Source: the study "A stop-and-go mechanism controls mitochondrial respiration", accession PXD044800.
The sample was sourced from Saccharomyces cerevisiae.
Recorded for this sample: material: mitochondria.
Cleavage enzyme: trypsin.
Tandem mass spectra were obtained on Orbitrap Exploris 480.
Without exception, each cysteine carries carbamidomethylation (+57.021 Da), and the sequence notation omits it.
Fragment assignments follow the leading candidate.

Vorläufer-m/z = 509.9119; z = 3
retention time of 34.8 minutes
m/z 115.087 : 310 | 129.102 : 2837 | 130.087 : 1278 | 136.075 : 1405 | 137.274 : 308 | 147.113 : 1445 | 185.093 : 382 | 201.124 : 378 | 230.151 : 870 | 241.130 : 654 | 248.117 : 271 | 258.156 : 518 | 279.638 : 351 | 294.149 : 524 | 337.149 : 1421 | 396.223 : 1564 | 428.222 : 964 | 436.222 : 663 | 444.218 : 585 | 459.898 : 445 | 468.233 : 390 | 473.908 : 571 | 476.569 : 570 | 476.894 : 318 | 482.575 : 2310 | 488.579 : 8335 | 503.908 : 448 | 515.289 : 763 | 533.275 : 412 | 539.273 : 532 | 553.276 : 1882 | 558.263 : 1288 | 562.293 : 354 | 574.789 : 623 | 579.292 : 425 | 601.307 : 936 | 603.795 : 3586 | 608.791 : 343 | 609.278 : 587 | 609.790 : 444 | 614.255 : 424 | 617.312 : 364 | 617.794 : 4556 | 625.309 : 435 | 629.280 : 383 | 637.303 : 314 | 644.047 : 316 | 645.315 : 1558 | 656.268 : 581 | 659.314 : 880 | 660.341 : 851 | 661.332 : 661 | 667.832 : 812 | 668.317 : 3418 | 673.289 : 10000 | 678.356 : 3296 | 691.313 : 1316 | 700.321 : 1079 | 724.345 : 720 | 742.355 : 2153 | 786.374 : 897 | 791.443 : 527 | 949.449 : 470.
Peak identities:
mz,ion
147.113,y1
294.149,y2
579.292,y4
742.355,y5
428.222,y6++
258.156,b2
444.218,b4
558.263,b5
279.638,b5++
673.289,b6
337.149,b6++
786.374,b7
949.449,b8
553.276,b9++
617.794,b10++
691.313,b11++
129.102,y1-H2O
130.087,y1-NH3
230.151,y2-CH4SO
678.356,y5-CH4SO
724.345,y5-H2O
791.443,y6-CH4SO
396.223,y6-CH4SO++
241.130,b2-NH3
656.268,b6-NH3
608.791,b10-H2O++
609.278,b10-NH3++
488.579,prec-CH4SO+++
503.908,prec-H2O+++
136.075,imm Y
Matches: {"TREGNDLYREM[Oxidation]K": 0.99}
Modifications: oxidation on M11; Chemical formula: C62H102N20O23S; Mass error: -0.6 ppm; Intensity explained: 67%; Backbone bonds with an ion: 9 of 11; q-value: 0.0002; Species: Saccharomyces cerevisiae; Stretches of unproven order: T1-R2, E3-G4